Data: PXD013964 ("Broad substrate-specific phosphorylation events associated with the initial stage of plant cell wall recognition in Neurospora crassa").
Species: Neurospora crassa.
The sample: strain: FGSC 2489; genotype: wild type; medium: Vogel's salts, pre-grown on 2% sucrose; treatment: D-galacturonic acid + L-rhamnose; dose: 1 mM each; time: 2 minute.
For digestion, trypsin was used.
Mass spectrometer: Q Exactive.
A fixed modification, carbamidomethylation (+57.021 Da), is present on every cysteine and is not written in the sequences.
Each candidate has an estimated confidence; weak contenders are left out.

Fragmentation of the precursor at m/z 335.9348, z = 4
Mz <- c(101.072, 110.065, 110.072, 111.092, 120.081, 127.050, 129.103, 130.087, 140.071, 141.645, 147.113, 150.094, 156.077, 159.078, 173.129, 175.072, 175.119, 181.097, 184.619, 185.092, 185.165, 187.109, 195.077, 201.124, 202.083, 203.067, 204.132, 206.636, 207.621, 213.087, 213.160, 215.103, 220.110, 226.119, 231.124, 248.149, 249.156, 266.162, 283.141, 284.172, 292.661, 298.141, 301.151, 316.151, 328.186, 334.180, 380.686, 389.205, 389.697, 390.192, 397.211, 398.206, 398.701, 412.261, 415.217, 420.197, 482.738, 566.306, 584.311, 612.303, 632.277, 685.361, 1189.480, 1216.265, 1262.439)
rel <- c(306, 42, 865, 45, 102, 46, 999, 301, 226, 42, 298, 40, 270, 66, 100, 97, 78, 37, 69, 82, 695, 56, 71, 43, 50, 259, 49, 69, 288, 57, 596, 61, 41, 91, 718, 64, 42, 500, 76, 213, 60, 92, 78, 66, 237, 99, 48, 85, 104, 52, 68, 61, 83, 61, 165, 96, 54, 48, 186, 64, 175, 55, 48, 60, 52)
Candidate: IVDSLQTGDKHK - high, 99%
Chemical formula: C57H97N17O20
Calculated monoisotopic mass: 1339.7096 Da
Bonds covered: 8 of 11
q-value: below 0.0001
Protein match: Mitochondrial peroxiredoxin PRX1 (rhd, Q7S4F4)
Position in protein: 167-178
Precursor neutral mass: 1339.710 Da
Residues the ladder does not order: I1-V2, L5-Q6, G8-D9
Fragment assignments: 101.072: imm. Q, 110.072: imm. H, 129.103: y1-H2O, 130.087: y1-NH3, 147.113: y1, 159.078: internal-TG, 173.129: internal-SL-CO, 175.072: internal-DS-CO, 185.165: a2, 187.109: internal-VD-CO, 201.124: internal-SL, 203.067: internal-DS, 206.636: y3++, 213.160: b2, 215.103: internal-VD, 266.162: y2-H2O, 284.172: y2, 292.661: y5++, 298.141: internal-DSL-H2O, 301.151: internal-GDK, 316.151: internal-DSL, 328.186: b3, 334.180: y6-H2O++, 397.211: b4-H2O, 398.206: y7-H2O++, 398.701: y7-NH3++, 412.261: y3, 415.217: b4, 566.306: y5-H2O, 584.311: y5, 685.361: y6